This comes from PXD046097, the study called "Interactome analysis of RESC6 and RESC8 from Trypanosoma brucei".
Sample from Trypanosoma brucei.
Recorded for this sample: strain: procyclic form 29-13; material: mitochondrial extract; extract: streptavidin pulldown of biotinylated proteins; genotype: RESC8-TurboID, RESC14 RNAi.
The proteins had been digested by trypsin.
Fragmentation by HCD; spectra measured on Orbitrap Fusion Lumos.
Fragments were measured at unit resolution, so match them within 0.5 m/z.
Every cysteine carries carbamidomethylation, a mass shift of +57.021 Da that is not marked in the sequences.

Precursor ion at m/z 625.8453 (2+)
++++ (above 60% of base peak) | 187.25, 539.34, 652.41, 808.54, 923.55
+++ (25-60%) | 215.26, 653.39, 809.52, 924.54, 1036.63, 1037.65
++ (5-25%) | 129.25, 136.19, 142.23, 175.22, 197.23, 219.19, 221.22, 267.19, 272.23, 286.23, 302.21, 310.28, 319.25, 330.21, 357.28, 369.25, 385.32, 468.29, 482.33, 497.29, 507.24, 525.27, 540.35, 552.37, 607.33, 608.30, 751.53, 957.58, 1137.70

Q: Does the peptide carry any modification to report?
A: No modification to report.

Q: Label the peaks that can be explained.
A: {"136.19": "imm. Y", "175.22": "y1", "187.25": "a2", "197.23": "b2-H2O", "215.26": "b2", "302.21": "y3-NH3", "310.28": "b3-H2O", "319.25": "y3", "482.33": "y4 or b5-H2O", "539.34": "y5", "540.35": "y5+i", "652.41": "y6", "653.39": "y6+i", "751.53": "y7", "808.54": "y8", "809.52": "y8+i", "923.55": "y9", "924.54": "y9+i", "1036.63": "y10", "1037.65": "y10+i", "1137.70": "y11"}

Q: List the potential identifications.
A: LTLDGVIGYSGR
Certainty: 99%